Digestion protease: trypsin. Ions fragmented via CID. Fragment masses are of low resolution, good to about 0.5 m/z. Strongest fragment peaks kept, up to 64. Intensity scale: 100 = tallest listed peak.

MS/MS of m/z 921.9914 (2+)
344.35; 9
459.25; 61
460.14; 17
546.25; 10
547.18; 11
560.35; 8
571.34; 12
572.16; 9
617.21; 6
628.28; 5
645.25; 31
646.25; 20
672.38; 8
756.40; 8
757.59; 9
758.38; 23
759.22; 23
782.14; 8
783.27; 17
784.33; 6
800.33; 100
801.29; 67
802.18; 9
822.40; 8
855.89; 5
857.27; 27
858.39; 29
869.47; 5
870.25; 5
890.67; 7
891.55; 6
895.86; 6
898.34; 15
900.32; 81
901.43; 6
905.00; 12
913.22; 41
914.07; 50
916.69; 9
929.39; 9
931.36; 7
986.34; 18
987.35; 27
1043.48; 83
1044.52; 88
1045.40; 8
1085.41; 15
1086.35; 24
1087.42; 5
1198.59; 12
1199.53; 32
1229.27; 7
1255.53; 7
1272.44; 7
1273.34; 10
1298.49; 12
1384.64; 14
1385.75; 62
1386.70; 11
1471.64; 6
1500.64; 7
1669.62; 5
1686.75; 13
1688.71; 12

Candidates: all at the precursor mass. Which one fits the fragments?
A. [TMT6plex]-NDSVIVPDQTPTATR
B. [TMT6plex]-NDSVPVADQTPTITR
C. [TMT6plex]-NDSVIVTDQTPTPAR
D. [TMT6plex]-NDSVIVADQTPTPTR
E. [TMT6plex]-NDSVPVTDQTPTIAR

It is D, [TMT6plex]-NDSVIVADQTPTPTR.

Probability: 99%
Fragment assignments: 571.34 -> y5 | 672.38 -> y6 | 800.33 -> y7 | 986.34 -> y9 | 1085.41 -> y10 | 1198.59 -> y11 | 1384.64 -> y13 | 459.25 -> b2 | 546.25 -> b3 | 645.25 -> b4 | 758.38 -> b5 | 857.27 -> b6 | 1043.48 -> b8 | 1272.44 -> b10 | 783.27 -> y7-NH3 | 898.34 -> y8-NH3 | 628.28 -> b4-NH3 | 1255.53 -> b10-NH3 | 617.21 -> a4 | 913.22 -> precursor-H2O++ | 460.14 -> b2 isotope | 784.33 -> y7-NH3 isotope